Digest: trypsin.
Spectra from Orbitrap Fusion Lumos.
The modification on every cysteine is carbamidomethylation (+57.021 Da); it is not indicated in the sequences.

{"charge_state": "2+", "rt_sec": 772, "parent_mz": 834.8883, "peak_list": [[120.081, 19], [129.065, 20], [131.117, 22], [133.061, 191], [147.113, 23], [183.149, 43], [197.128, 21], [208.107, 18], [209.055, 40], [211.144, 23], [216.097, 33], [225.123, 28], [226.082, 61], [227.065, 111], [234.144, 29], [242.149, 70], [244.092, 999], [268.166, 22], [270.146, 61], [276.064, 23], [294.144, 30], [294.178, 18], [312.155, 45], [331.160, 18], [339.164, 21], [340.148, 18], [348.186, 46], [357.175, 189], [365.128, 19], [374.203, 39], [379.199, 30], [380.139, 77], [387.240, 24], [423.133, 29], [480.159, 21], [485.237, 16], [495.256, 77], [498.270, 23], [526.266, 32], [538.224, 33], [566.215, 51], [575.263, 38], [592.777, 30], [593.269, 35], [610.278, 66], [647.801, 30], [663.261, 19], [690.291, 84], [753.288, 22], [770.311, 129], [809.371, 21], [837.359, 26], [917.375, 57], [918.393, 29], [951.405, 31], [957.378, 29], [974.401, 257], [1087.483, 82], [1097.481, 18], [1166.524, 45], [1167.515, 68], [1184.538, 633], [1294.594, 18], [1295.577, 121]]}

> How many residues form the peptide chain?
14 residues long.

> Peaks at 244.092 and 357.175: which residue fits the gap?
gap=113.083; residue=leucine or isoleucine (L/I); residue mass=113.084

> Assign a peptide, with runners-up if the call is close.
1. DQIQPLGFCDFNSK: 99%

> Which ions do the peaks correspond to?
244.092 -> b2, 1184.538 -> y10, 974.401 -> y8, 357.175 -> b3, 770.311 -> y6, 1295.577 -> y11-NH3, 227.065 -> b2-NH3, 690.291 -> internal-PLGFCD, 1087.483 -> y9, 495.256 -> y4, 242.149 -> internal-QI, 1167.515 -> y10-NH3, 610.278 -> y5, 226.082 -> b2-H2O, 917.375 -> y7, 348.186 -> y3, 1166.524 -> y10-H2O, 183.149 -> internal-PL-CO, 575.263 -> internal-PLGFC, 216.097 -> a2, 592.777 -> y10(2+), 647.801 -> y11-H2O(2+), 423.133 -> internal-FCD, 957.378 -> y8-NH3, 234.144 -> y2, 211.144 -> internal-PL, 276.064 -> internal-CD, 147.113 -> y1, 753.288 -> y6-NH3, 268.166 -> internal-PLG, 339.164 -> b3-H2O, 365.128 -> internal-GFC, 120.081 -> immonium F, 340.148 -> b3-NH3, 1294.594 -> y11-H2O, 331.160 -> y3-NH3, 485.237 -> b4

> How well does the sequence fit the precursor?
+0.4 ppm, based on a calculated m/z of 834.8880.